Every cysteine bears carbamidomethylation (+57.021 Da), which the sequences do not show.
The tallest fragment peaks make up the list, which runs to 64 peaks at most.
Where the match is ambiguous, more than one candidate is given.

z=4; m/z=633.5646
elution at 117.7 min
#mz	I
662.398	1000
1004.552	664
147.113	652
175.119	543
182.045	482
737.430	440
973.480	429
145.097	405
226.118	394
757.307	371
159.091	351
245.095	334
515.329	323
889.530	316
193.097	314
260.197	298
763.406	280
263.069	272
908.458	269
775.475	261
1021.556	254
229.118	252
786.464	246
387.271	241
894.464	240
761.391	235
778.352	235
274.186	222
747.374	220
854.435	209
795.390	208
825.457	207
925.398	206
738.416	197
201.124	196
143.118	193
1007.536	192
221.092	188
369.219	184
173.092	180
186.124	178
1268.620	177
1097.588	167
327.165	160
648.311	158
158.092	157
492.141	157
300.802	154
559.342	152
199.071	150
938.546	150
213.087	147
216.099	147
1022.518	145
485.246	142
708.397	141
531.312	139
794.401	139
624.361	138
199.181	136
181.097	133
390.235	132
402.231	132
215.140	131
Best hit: GYIWNYGALPQTWEDPHLKDK
How sure: 90%
Close rivals: none in contention
Formula: C119H167N29O33
Calculated monoisotopic mass: 2530.2281 Da
Error: +0.5 ppm
Matched intensity: 16%
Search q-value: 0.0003
Protein match: inorganic diphosphatase (Ppa2, D4A830)
Residues: 132-152
Taxon: Rattus norvegicus
Measured neutral mass: 2530.229 Da
Peak identities: y1+ 147.113; y3+ 390.235; y6+ 737.430; y6++ 369.219; y10+ 1268.620; y12++ 747.374; b2+ 221.092; a2+ 193.097; imm(W) 159.091

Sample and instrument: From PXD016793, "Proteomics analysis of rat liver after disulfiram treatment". In terms of species, the sample is from Rattus norvegicus. The sample: strain: Sprague-Dawley; material: liver; treatment: none (standard diet alone); dose: 0 mg/kg body weight; medium: standard diet; time: 12 weeks. Protease for the digest: trypsin. The instrument was Q Exactive, and the fragmentation method was HCD.